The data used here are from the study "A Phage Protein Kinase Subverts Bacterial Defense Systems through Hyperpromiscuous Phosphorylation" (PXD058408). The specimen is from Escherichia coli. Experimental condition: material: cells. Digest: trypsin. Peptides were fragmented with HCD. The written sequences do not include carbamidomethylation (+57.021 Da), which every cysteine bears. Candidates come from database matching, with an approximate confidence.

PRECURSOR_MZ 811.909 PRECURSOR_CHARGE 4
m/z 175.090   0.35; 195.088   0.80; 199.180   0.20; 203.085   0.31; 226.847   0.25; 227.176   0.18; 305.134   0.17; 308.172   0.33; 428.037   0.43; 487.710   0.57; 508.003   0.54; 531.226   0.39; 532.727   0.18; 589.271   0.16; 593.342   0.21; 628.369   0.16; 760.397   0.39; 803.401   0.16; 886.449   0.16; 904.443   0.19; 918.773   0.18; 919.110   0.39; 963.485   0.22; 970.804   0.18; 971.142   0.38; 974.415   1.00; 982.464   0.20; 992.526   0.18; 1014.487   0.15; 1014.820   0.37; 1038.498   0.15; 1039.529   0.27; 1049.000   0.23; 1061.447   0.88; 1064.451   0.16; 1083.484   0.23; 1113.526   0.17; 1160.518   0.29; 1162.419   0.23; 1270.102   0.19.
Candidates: {"GHLTLAIAELESGDDHSAQAVHTTVSQSLEK": 0.60, "anything else": 0.40}
Labelled peaks:
mz,ion
195.088,b2+
308.172,b3+
1049.000,y20++
593.342,b6+
1270.102,y24++
992.526,y9+
1113.526,y21++